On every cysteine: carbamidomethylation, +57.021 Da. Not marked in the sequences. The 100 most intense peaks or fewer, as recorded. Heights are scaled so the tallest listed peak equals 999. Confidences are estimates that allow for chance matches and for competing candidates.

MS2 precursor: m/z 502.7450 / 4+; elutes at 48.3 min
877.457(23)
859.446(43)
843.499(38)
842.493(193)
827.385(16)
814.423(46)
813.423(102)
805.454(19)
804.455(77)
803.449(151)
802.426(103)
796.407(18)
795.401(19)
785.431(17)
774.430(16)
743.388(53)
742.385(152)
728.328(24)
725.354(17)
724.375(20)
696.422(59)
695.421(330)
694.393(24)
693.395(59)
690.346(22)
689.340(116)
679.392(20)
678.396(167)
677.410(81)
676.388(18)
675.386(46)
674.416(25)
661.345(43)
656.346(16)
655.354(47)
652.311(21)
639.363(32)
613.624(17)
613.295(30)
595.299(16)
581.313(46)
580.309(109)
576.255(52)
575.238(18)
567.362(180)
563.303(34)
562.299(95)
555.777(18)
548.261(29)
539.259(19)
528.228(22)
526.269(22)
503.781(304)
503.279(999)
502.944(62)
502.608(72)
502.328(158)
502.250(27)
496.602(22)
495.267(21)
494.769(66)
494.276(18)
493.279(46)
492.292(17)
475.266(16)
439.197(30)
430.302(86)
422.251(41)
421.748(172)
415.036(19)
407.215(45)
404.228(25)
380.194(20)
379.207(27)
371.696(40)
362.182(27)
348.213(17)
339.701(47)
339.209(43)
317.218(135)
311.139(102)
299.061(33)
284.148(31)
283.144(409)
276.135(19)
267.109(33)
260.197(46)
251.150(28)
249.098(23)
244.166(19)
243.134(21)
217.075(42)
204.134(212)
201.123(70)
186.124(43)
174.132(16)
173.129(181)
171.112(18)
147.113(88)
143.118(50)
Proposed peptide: GIPSVEDAENWHGKPM[Oxidation]PK - 90%
Modified residues: oxidation on M16 | Formula: C88H134N24O28S | Calculated mass: 2006.9520 Da | Share of listed intensity explained: 4% | Bond coverage: 5 of 17 | Taxon: Bos taurus
Peaks accounted for:
147.113	y1+
244.166	y2+
555.777	y9++
827.385	y14++
613.295	y16+++
171.112	b2+
656.346	y6-NH3+
143.118	a2+
613.624	y16+++ 13C
Probably co-isolated: YFQHLLGK [z=2] - y2+ 204.134, b2+ 311.139, y3+ 317.218, y4+ 430.302, b3+ 439.197, y5+ 567.362, b4+ 576.255, b5+ 689.340, y6+ 695.421, b6+ 802.426, y7+ 842.493, b7+ 859.446

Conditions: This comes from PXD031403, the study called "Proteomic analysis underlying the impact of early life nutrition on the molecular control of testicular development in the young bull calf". The sample was sourced from Bos taurus. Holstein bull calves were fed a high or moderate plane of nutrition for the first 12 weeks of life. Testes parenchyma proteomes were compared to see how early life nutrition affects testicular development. The enzyme used for digestion was trypsin. The fragmentation method was HCD, and the measurements were made on Q Exactive.